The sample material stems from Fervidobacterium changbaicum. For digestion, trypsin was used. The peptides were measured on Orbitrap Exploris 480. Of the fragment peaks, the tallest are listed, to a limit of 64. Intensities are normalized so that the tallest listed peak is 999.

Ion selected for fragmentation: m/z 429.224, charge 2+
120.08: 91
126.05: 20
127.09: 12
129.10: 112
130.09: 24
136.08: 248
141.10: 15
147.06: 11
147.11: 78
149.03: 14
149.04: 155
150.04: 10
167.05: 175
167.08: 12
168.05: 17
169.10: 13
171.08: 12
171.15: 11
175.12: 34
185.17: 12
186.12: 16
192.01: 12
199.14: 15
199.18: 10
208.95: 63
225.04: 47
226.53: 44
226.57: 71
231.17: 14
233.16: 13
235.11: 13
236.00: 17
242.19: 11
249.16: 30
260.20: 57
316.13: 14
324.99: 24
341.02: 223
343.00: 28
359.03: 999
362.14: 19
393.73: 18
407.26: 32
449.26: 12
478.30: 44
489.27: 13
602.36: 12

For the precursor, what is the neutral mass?
856.433 Da, from (m/z − 1.00728) × 2.

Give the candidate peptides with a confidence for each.
1. ESYAFLK (confidence 95%)

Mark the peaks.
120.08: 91 immonium F
126.05: 20 none
127.09: 12 none
129.10: 112 y1-H2O
130.09: 24 y1-NH3
136.08: 248 immonium Y
141.10: 15 none
147.06: 11 none
147.11: 78 y1
149.03: 14 none
149.04: 155 none
150.04: 10 none
167.05: 175 none
167.08: 12 none
168.05: 17 none
169.10: 13 none
171.08: 12 none
171.15: 11 none
175.12: 34 none
185.17: 12 none
186.12: 16 none
192.01: 12 none
199.14: 15 none
199.18: 10 none
208.95: 63 none
225.04: 47 none
226.53: 44 none
226.57: 71 none
231.17: 14 none
233.16: 13 none
235.11: 13 none
236.00: 17 none
242.19: 11 y2-H2O
249.16: 30 none
260.20: 57 y2
316.13: 14 none
324.99: 24 none
341.02: 223 none
343.00: 28 none
359.03: 999 none
362.14: 19 b3-H2O
393.73: 18 none
407.26: 32 y3
449.26: 12 none
478.30: 44 y4
489.27: 13 none
602.36: 12 none

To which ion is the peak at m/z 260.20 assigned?
Ion: y2. m/z: 260.20. Corresponds to the last 2 residues (LK), charge 1+.